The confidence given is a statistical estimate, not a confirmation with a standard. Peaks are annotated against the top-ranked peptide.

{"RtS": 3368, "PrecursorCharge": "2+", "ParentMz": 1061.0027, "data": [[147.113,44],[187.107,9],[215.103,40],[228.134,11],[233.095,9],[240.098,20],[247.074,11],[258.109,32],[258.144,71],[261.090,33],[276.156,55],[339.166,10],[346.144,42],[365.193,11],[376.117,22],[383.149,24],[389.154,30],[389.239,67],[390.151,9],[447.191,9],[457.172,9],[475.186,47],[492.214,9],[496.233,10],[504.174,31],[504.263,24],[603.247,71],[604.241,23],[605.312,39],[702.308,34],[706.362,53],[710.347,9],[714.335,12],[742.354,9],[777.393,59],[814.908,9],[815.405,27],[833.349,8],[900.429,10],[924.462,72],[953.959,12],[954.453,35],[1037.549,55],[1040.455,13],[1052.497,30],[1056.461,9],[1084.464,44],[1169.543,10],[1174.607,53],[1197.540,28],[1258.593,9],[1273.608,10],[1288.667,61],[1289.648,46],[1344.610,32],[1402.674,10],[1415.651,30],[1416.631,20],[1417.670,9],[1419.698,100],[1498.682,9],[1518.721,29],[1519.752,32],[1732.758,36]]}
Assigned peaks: 147.113 y1, 276.156 y2, 389.239 y3, 504.263 y4, 605.312 y5, 706.362 y6, 777.393 y7, 924.462 y8, 1037.549 y9, 1174.607 y10, 1288.667 y11, 1419.698 y12, 710.347 y12²⁺, 953.959 y16²⁺, 215.103 b2, 346.144 b3, 475.186 b4, 603.247 b5, 702.308 b6, 833.349 b7, 1084.464 b9, 1197.540 b10, 1344.610 b11, 1415.651 b12, 1732.758 b15, 258.144 y2-H2O, 1402.674 y12-NH3, 814.908 y14-H2O²⁺, 815.405 y14-NH3²⁺, 457.172 b4-H2O, 1498.682 b13-H2O, 187.107 a2, 447.191 a4, 1056.461 a9, 1169.543 a10, 1052.497 precursor-NH3²⁺, 228.134 int(QV), 233.095 int(ME-CO), 240.098 int(EQ-H2O), 247.074 int(DM), 258.109 int(EQ), 261.090 int(ME), 365.193 int(NHL), 376.117 int(DME), 383.149 int(MNH), 496.233 int(MNHL), 504.174 int(DMEQ)
Putative peptide: VDMEQVMNHLFATTDLEK 99%
Mods: none
Molecular formula: C91H145N23O31S2
Error: -0.5 ppm
Explained intensity: 83%
Cleavages seen: 16 of 17
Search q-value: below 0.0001
Observed mass: 2119.991 Da
Order not fixed by the main ion series: V1-D2

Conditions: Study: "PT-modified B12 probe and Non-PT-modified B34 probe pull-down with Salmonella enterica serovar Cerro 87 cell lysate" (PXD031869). The material is from Salmonella enterica subsp. enterica serovar Cerro. Experimental condition: strain: Cerro 87; material: cell lysate pull-down; medium: LB; treatment: PT-modified DNA probe B12 pull-down. The digestion used trypsin. Acquired on Q Exactive.